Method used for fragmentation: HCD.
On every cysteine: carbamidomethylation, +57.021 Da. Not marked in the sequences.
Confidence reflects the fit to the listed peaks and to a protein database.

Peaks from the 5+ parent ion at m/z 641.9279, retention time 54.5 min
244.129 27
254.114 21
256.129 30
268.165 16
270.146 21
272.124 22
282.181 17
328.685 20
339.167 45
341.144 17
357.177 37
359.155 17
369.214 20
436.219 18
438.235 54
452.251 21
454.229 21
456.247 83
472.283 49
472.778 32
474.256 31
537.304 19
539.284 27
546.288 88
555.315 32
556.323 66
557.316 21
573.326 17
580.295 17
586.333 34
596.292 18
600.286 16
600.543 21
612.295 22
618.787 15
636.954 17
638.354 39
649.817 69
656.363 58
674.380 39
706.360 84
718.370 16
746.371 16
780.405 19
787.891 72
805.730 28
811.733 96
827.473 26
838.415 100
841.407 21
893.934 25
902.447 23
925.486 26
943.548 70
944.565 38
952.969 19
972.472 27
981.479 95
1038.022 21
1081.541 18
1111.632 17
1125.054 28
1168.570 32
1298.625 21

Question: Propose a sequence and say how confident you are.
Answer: {"SLSSVVTVPSSSLGTQTYICNVNHKPSNTK": 0.98}

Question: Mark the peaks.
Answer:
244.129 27 ?
254.114 21 internal-PSS-H2O
256.129 30 ?
268.165 16 ?
270.146 21 b(3)-H2O
272.124 22 internal-PSS
282.181 17 ?
328.685 20 ?
339.167 45 ?
341.144 17 ?
357.177 37 b(4)-H2O
359.155 17 internal-PSSS
369.214 20 ?
436.219 18 ?
438.235 54 ?
452.251 21 ?
454.229 21 ?
456.247 83 b(5)-H2O
472.283 49 ?
472.778 32 ?
474.256 31 b(5)
537.304 19 ?
539.284 27 ?
546.288 88 y(5)
555.315 32 b(6)-H2O
556.323 66 ?
557.316 21 ?
573.326 17 b(6)
580.295 17 ?
586.333 34 ?
596.292 18 ?
600.286 16 ?
600.543 21 ?
612.295 22 ?
618.787 15 ?
636.954 17 ?
638.354 39 ?
649.817 69 y(11)^2+
656.363 58 b(7)-H2O
674.380 39 ?
706.360 84 y(12)^2+
718.370 16 ?
746.371 16 ?
780.405 19 ?
787.891 72 y(13)^2+
805.730 28 ?
811.733 96 y(22)^3+
827.473 26 ?
838.415 100 y(14)^2+
841.407 21 ?
893.934 25 y(15)-NH3^2+
902.447 23 y(15)^2+
925.486 26 y(8)
943.548 70 ?
944.565 38 ?
952.969 19 y(16)^2+
972.472 27 y(17)-H2O^2+
981.479 95 y(17)^2+
1038.022 21 y(18)^2+
1081.541 18 y(19)^2+
1111.632 17 ?
1125.054 28 y(20)^2+
1168.570 32 y(21)^2+
1298.625 21 y(11)

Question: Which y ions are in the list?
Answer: y5, y8, y11, y12, y13, y14, y15, y16, y17, y18, y19, y20, y21 and y22.

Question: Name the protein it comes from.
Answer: Immunoglobulin gamma-1 heavy chain (P0DOX5), residues 183 to 212; the same sequence is also encoded elsewhere (other genes: 1).

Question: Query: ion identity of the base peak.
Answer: The ion y(14)^2+ accounts for m/z 838.415: the last 14 residues (TYICNVNHKPSNTK), charge 2+.

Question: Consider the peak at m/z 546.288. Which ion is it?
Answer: The peak at m/z 546.288 is assigned to y(5), which represents the last 5 residues (PSNTK), charge 1+.